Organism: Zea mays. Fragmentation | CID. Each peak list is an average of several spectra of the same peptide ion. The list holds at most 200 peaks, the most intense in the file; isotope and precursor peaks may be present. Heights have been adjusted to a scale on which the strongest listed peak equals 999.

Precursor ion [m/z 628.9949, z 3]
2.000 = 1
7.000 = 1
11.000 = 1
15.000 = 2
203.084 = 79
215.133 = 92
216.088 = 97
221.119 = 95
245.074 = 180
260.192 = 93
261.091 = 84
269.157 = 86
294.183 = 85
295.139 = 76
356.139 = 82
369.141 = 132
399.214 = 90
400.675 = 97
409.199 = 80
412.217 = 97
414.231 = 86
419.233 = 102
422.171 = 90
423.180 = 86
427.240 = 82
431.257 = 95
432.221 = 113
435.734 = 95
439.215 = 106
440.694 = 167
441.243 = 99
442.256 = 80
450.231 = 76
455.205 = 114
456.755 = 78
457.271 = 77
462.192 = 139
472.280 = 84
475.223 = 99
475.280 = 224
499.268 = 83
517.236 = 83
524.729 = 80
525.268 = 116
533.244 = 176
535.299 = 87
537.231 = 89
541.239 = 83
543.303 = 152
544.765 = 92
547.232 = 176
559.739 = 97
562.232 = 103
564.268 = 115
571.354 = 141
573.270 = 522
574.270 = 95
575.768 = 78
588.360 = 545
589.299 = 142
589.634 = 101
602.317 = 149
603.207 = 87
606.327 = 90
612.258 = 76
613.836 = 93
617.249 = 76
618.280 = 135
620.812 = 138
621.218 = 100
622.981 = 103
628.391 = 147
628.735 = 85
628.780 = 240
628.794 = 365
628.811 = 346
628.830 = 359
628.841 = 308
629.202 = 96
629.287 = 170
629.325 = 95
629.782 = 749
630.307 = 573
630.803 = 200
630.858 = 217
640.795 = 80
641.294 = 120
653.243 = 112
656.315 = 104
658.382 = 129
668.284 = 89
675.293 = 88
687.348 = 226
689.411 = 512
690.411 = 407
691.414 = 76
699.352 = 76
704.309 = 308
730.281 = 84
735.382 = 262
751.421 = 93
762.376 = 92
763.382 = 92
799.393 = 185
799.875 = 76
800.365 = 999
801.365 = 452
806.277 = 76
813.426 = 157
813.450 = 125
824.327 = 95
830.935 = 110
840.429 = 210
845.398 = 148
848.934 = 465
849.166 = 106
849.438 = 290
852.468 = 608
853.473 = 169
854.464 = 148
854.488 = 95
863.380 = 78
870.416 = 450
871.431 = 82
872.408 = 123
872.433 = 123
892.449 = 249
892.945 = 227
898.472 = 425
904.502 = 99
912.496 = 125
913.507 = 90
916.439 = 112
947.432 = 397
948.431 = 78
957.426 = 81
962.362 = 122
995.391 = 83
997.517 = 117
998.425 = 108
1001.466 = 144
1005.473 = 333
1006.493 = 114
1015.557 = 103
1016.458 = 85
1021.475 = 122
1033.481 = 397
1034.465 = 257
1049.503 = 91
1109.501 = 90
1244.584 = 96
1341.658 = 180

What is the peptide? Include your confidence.
TSAGVKPDGGYYTLSQIK
Estimated confidence: firm

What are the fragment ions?
y7	852.468
y5	588.360
y6	689.411
y16++	848.934
b10	870.416
y6 isotope	690.411
b11	1033.481
a11	1005.473
y16++ isotope	849.438
y13++	735.382
y17++	892.449
y17++ isotope	892.945
y4	475.280
y16-NH3++	840.429
y12	1341.658
y7 isotope	853.473
y7 2nd isotope	854.464
b13-NH3++ isotope	641.294
y8-H2O	997.517
a11 isotope	1006.493
int. PDGGYY	653.243
precursor-H2O+++	622.981
y8	1015.557
y11	1244.584
y7 2nd isotope	854.488
y2	260.192
b11-NH3	1016.458
y8-H2O++	499.268
b11++	517.236
b10 isotope	871.431
b13-NH3++	640.795
int. LSQI	442.256
y4-H2O	457.271
y6 2nd isotope	691.414

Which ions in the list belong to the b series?
b10 and b11.